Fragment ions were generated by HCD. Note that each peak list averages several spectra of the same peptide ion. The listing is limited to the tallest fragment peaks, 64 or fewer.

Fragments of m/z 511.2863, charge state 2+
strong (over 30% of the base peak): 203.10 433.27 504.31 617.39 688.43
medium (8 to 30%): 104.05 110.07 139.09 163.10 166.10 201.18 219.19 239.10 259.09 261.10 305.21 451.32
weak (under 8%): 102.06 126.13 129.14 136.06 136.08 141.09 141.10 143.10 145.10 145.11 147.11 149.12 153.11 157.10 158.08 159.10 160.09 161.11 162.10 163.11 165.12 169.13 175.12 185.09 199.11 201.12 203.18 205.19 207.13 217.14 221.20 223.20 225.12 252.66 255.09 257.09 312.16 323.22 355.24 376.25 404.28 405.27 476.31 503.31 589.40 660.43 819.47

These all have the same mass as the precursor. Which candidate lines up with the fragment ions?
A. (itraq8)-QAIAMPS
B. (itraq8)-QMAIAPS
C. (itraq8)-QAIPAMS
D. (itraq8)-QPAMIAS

A, i.e. (itraq8)-QAIAMPS. The matched b and y ions number 6 for A, 3 for B, 3 for C and 1 for D.

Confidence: 0.98
Labelled peaks: 203.10 is y(2); 504.31 is b(2); 688.43 is b(4); 433.27 is b(1); 617.39 is b(3); 104.05 is imm M; 305.21 is intact tag; 476.31 is a(2); 589.40 is a(3); 185.09 is y(2)-H2O; 819.47 is b(5); 405.27 is a(1); 660.43 is a(4)